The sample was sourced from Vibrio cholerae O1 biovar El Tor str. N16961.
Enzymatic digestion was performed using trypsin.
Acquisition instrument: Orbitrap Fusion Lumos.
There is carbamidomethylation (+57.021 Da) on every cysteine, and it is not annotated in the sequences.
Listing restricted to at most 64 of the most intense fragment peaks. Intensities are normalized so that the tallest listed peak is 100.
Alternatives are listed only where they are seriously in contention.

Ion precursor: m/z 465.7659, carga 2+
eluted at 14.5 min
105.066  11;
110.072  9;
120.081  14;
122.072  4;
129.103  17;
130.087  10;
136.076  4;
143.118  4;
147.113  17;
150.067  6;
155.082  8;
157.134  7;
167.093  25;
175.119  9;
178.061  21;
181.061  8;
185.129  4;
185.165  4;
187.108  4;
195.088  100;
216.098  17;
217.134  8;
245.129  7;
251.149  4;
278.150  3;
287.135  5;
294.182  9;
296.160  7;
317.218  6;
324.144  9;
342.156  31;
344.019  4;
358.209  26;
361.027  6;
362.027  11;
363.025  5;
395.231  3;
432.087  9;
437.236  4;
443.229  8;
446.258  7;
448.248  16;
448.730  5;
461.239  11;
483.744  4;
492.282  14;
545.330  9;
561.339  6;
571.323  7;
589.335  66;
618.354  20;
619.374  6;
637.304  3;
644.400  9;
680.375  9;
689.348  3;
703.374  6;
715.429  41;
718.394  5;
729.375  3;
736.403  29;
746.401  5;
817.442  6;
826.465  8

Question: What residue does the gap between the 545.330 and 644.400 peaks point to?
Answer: The interval measures 99.070 and matches valine (V), residue mass 99.068.

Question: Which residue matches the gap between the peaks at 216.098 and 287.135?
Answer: Gap: 71.037 | Match: alanine (A) | Residue mass: 71.037

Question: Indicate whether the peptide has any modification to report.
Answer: No reportable modification.

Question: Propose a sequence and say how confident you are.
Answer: SQAVVEGLK (very high, 99%)

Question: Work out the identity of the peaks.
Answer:
ion	m/z
y(1)-H2O	129.103
y(1)-NH3	130.087
y(1)	147.113
b(2)	216.098
b(3)	287.135
y(3)	317.218
y(4)	446.258
y(5)	545.330
y(6)	644.400
y(7)	715.429
y(8)-NH3	826.465
Likely co-fragmented peptide: GHFPPTFK/2 at m/z 465.75, with b(2) 195.088, y(2) 294.182, b(3) 342.156, y(3) 395.231, y(4) 492.282, y(5) 589.335, y(6) 736.403